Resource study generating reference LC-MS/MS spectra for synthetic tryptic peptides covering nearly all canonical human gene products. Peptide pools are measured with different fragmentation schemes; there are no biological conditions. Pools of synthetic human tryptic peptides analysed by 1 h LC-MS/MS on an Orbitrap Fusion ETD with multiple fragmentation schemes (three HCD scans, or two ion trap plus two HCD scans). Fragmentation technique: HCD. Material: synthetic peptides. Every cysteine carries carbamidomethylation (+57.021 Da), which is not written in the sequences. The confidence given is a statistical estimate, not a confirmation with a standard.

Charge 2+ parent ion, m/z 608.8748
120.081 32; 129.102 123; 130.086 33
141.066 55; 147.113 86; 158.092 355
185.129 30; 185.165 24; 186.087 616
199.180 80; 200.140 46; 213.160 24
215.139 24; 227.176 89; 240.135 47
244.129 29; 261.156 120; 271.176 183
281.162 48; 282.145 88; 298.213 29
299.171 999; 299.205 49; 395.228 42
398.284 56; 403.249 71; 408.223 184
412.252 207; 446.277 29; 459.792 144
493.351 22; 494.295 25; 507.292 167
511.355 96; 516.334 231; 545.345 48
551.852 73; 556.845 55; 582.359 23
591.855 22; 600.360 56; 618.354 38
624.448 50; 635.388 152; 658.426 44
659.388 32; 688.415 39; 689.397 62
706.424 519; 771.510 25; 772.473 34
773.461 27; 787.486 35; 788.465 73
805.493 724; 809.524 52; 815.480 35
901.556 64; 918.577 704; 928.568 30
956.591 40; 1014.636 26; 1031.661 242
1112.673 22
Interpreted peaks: 147.113 -> y1 +K; 261.156 -> y2 +N; 408.223 -> y3 +F; 507.292 -> y4 +V; 635.388 -> y5 +K; 706.424 -> y6 +A; 805.493 -> y7 +V; 403.249 -> y7^2+; 918.577 -> y8 +L; 459.792 -> y8^2+; 1031.661 -> y9 +L; 516.334 -> y9^2+; 551.852 -> y10^2+ +A; 186.087 -> b2 +NA; 299.171 -> b3 +L; 412.252 -> b4 +L; 582.359 -> b6 +VA; 809.524 -> b8 +KV; 956.591 -> b9 +F; 129.102 -> y1-H2O; 130.086 -> y1-NH3; 244.129 -> y2-NH3; 618.354 -> y5-NH3; 689.397 -> y6-NH3; 788.465 -> y7-NH3; 901.556 -> y8-NH3; 1014.636 -> y9-NH3; 281.162 -> b3-H2O; 282.145 -> b3-NH3; 395.228 -> b4-NH3; 494.295 -> b5-NH3; 158.092 -> a2; 271.176 -> a3; 600.360 -> precursor-NH3^2+; 185.129 -> AL internal; 185.165 -> LV-CO internal; 199.180 -> LL-CO internal; 200.140 -> AK internal; 213.160 -> LV internal; 227.176 -> LL internal; 298.213 -> ALL internal; 299.205 -> VAK internal; 446.277 -> AKVF internal; 120.081 -> immonium F
Peptide candidates:
- NALLVAKVFNK - 0.99
Molecular formula: C57H97N15O14
Theoretical neutral mass: 1215.7339 Da
Share of listed intensity explained: 90%
Observed mass: 1215.735 Da